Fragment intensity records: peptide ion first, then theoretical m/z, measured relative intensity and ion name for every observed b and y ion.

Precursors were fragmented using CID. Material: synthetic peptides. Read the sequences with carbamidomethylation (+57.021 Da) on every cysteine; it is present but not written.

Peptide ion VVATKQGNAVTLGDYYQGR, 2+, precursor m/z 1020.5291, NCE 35
360.20 40 y3
371.23 40 b4
499.32 60 b5
523.26 110 y4
591.85 10 b12++
627.38 200 b6
684.40 40 b7
686.33 829 y5
771.37 40 y14++
798.45 80 b8
801.35 110 y6
835.42 230 y15++
840.93 20 b16++
858.37 709 y7
869.48 90 b9
885.94 420 y16++
921.46 529 y17++
933.47 30 b18++
968.55 250 b10
970.99 50 y18++
971.46 350 y8
1069.60 60 b11
1072.51 999 y9
1171.57 390 y10
1182.68 240 b12
1239.71 30 b13
1242.61 250 y11
1354.73 380 b14
1356.65 230 y12
1413.68 619 y13
1517.80 50 b15
1541.73 450 y14
1669.83 40 y15
1680.86 20 b16
1770.88 10 y16
1808.92 40 b17
1841.91 10 y17
1865.94 10 b18

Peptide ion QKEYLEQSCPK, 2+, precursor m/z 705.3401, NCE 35
244.17 190 y2
257.16 50 b2
386.20 120 b3
404.20 180 y3
491.23 250 y4
503.75 20 b8++
512.74 20 y8++
549.27 50 b4
577.26 30 y9++
583.76 20 b9++
619.29 599 y5
632.29 170 b10++
641.31 280 y10++
662.35 130 b5
748.33 929 y6
791.39 70 b6
861.41 659 y7
919.45 50 b7
1006.48 90 b8
1024.48 739 y8
1153.52 999 y9
1166.51 130 b9
1263.57 50 b10
1281.61 20 y10

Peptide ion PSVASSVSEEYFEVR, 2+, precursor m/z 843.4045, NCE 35
274.19 50 y2
284.16 40 b3
355.20 70 b4
403.23 80 y3
442.23 70 b5
529.26 40 b6
550.30 160 y4
579.28 10 y9++
628.33 70 b7
666.31 20 y11++
713.36 210 y5
715.36 40 b8
751.36 30 y13++
794.88 20 y14++
971.45 260 y7
973.45 90 b10
1058.48 999 y8
1136.51 60 b11
1157.55 300 y9
1244.58 280 y10
1283.58 40 b12
1331.61 370 y11
1402.65 190 y12
1412.62 60 b13
1501.72 50 y13
1511.69 50 b14
1588.75 10 y14

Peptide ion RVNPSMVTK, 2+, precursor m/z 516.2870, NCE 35
147.11 30 y1
248.16 360 y2
256.18 20 b2
277.66 10 b5++
283.15 20 y5++
343.18 10 b6++
347.23 100 y3
370.22 549 b3
388.70 200 y7++
392.71 30 b7++
438.24 30 y8++
443.23 280 b8++
467.27 120 b4
478.27 50 y4
554.30 120 b5
565.30 20 y5
662.35 80 y6
685.35 529 b6
776.40 30 y7
784.41 999 b7
875.47 40 y8
885.46 529 b8

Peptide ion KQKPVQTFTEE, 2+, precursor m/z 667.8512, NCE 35
257.16 70 b2
277.10 50 y2
378.15 90 y3
385.26 140 b3
405.75 30 b7++
479.28 110 b8++
482.31 20 b4
525.22 140 y4
529.80 120 b9++
539.77 80 y9++
581.38 270 b5
594.32 999 b10++
603.80 360 y10++
626.27 270 y5
709.44 220 b6
754.33 260 y6
810.48 210 b7
950.45 420 y8
957.55 290 b8
1058.60 110 b9
1078.54 100 y9
1187.64 40 b10
1206.60 70 y10

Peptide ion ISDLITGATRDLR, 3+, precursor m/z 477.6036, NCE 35
201.12 90 b2
202.12 10 y3++
288.20 180 y2
316.15 50 b3
394.72 60 y7++
429.23 60 b4
445.25 190 y8++
501.79 330 y9++
514.79 20 b10++
542.32 40 b5
558.33 90 y10++
559.33 90 y4
572.30 50 b11++
615.84 999 y11++
643.37 10 b6
659.36 390 y12++
660.38 460 y5

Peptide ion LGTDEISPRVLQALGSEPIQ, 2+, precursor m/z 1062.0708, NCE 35
357.21 380 y3
387.19 20 b4
486.26 60 y4
516.23 30 b5
573.29 20 y5
629.31 60 b6
630.31 180 y6
690.88 20 b13++
716.35 40 b7
743.39 160 y7
747.42 30 b14++
775.93 20 b15++
804.46 10 y15++
813.40 10 b8
814.43 160 y8
819.45 40 b16++
868.98 60 y16++
883.97 210 b17++
926.49 30 y17++
932.49 160 b18++
942.49 130 y9
969.50 70 b9
977.02 30 y18++
989.04 649 b19++
1068.57 50 b10
1154.64 10 y11
1181.65 290 b11
1309.71 300 b12
1310.74 270 y12
1380.75 350 b13
1407.80 370 y13
1493.83 689 b14
1494.83 999 y14
1550.85 140 b15
1607.91 40 y15
1637.89 140 b16
1736.95 20 y16
1766.93 839 b17

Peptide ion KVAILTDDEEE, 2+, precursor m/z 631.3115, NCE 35
228.17 50 b2
263.19 20 b5++
277.10 80 y2
299.21 110 b3
371.23 40 b7++
406.15 30 y3
412.29 719 b4
428.74 30 b8++
493.26 50 b9++
521.17 90 y4
525.38 829 b5
557.78 240 b10++
737.25 719 y6
741.45 150 b7
850.33 999 y7
856.48 110 b8
963.42 609 y8
985.52 470 b9
1034.45 90 y9
1114.56 789 b10

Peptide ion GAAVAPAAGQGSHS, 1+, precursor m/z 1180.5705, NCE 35
387.16 20 y4
467.26 20 b6
515.22 20 y5
538.30 30 b7
572.24 140 y6
609.34 30 b8
643.28 130 y7
666.36 30 b9
714.32 60 y8
794.42 120 b10
811.37 999 y9
851.44 40 b11
882.41 420 y10
938.47 60 b12
981.47 100 y11
1052.51 140 y12
1075.53 539 b13

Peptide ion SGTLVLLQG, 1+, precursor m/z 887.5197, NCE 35
317.18 20 y3
359.19 30 b4
430.27 140 y4
458.26 140 b5
529.33 60 y5
571.34 400 b6
642.42 30 y6
684.43 859 b7
743.47 10 y7
800.49 40 y8
812.49 999 b8